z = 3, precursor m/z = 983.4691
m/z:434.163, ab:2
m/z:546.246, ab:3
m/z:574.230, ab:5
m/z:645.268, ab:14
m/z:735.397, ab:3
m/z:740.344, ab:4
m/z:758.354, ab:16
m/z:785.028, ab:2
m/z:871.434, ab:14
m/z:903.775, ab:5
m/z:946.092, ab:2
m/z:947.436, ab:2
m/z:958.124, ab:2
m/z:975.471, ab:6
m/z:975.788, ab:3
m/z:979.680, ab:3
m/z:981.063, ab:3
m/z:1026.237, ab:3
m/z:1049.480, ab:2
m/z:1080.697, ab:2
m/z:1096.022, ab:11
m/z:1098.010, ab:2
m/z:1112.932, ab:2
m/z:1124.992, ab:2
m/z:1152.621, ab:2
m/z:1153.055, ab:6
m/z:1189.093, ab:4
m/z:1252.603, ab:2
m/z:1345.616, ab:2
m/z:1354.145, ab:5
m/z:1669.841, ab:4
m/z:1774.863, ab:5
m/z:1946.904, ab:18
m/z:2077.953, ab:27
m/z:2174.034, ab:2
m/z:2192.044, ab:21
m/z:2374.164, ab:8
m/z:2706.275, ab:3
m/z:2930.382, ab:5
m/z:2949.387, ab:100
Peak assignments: 1049.48 = y9+, 1774.86 = y17+, 1946.90 = y19+, 2077.95 = y20+, 1096.02 = y21++, 1252.60 = y24++, 2706.28 = y26+, 574.23 = b5+, 645.27 = b6+, 758.35 = b7+, 871.43 = b8+, 2174.03 = y21-NH3+, 740.34 = b7-H2O+
Best hit: LEDSEAILMGDGAKPGVSETFSSHDDIK
Match confidence: 90%
Calculated mass: 2947.3757 Da | Precursor mass error: +3.3 ppm | Share of listed intensity explained: 38% | Cleavages seen: 9 of 27 | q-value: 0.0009 | Taxon: Mus musculus | Observed mass: 2947.385 Da | Residues the ladder does not order: L1-E2, D3-S4, G10-D11, G12-E19, T20-K28

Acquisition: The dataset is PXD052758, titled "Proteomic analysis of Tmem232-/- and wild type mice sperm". Organism: Mus musculus. Experimental condition: material: sperm from caudal epididymis; time: 8 weeks old; multiplexed genotypes: Tmem232 knockout and wild type. Protein digestion was performed with trypsin. The instrument used was timsTOF Pro. Fragment m/z values are singly charged equivalents where a charge could be assigned, and as recorded otherwise.